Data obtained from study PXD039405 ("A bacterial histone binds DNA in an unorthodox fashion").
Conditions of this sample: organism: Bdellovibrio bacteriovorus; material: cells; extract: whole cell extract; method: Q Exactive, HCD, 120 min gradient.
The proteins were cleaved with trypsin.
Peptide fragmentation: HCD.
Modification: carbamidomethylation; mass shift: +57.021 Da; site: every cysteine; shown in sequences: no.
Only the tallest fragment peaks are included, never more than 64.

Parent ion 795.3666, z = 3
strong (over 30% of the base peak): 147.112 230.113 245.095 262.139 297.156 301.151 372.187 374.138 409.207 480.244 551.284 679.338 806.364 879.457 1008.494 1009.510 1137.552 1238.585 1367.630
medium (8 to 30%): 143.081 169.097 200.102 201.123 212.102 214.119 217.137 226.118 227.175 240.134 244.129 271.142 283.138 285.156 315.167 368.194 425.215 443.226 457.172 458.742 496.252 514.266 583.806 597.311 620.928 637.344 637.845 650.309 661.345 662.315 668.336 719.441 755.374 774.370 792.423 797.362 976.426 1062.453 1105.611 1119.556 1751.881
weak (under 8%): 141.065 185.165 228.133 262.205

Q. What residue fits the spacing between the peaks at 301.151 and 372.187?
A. For a gap of 71.036, the match is alanine (A), with residue mass 71.037.

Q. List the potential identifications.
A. TQAAAATASPM[Oxidation]ETEESLQAAFDK, firm, 99%

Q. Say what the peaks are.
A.
m/z 230.113: b2
m/z 551.284: y5
m/z 301.151: b3
m/z 409.207: y3
m/z 806.364: y14 2+
m/z 1008.494: y9
m/z 480.244: y4
m/z 1137.552: y10
m/z 262.139: y2
m/z 1367.630: y12
m/z 679.338: y6
m/z 1238.585: y11
m/z 879.457: y8
m/z 374.138: internal PM[Oxidation]E
m/z 245.095: internal PM[Oxidation]
m/z 147.112: y1
m/z 372.187: b4
m/z 668.336: b8-H2O
m/z 755.374: b9-H2O
m/z 315.167: internal AAAT
m/z 514.266: b6
m/z 662.315: y6-NH3
m/z 792.423: y7
m/z 797.362: y14-H2O 2+
m/z 443.226: b5
m/z 244.129: y2-H2O
m/z 283.138: b3-H2O
m/z 212.102: b2-H2O
m/z 201.123: internal SL
m/z 200.102: internal QA
m/z 271.142: internal QAA
m/z 496.252: b6-H2O
m/z 425.215: b5-H2O
m/z 143.081: internal AA
m/z 214.119: internal AAA
m/z 285.156: internal AAAA